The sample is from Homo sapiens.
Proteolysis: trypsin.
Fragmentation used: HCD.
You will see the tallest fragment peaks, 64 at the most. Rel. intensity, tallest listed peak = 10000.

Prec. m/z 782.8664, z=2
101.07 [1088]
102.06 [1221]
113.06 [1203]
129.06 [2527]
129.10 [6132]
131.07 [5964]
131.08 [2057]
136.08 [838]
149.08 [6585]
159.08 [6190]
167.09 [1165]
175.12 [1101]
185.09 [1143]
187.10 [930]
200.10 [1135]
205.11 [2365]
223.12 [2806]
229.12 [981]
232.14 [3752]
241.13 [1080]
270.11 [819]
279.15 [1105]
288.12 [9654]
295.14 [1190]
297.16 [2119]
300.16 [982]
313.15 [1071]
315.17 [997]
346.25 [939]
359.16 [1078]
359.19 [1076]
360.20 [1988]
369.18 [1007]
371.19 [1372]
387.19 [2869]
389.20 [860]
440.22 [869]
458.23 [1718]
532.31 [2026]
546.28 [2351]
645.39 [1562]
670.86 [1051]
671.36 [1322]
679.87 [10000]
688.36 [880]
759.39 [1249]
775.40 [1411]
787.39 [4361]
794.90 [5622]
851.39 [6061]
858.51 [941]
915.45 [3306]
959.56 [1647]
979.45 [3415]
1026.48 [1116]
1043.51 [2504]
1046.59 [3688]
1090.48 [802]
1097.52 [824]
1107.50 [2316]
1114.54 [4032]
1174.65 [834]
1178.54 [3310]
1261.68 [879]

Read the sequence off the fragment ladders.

The precursor, m/z 782.8664 with charge state 2+, has neutral mass 1563.718 Da.

Series: y; read from: C-terminus; start: water plus a proton (19.018):
y1 175.12: +156.10 = R
y2 232.14: +57.02 = G
y3 360.20: +128.06 = Q
y4 546.28: +186.08 = W
y(n) 851.39: +305.11 = an open gap
y(n) 979.45: +128.06 = Q
y(n) 1107.50: +128.05 = Q
y(n) 1178.54: +71.04 = A
Mass difference, last y ion to MH+: 386.19 = an open gap

b ions: N-terminus first, starting mass one proton (1.007):
b2 159.08: +158.07 = perhaps A + S, or G + T (order unknown)
b3 288.12: +129.04 = E
b4 387.19: +99.07 = V
b5 458.23: +71.04 = A

Partial sequence: {158.07}EVAQQ{305.11}WQGR.

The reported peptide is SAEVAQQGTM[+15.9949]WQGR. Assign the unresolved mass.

- SA: calculated 158.069, observed 158.07
- GTM[+15.9949]: calculated 305.105, observed 305.11
The peptide's calculated mass is 1563.710 Da.

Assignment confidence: 99%
Assignments: 101.07 -> imm. Q, 102.06 -> imm. E, 131.08 -> a2, 159.08 -> b2, 175.12 -> y1, 232.14 -> y2, 270.11 -> b3-H2O, 288.12 -> b3, 300.16 -> int(AEV), 359.19 -> a4, 360.20 -> y3, 369.18 -> b4-H2O, 371.19 -> int(AEVA), 387.19 -> b4, 440.22 -> b5-H2O, 458.23 -> b5, 546.28 -> y4, 787.39 -> y7-CH4SO, 851.39 -> y7, 915.45 -> y8-CH4SO, 979.45 -> y8, 1043.51 -> y9-CH4SO, 1090.48 -> y9-NH3, 1107.50 -> y9, 1114.54 -> y10-CH4SO, 1178.54 -> y10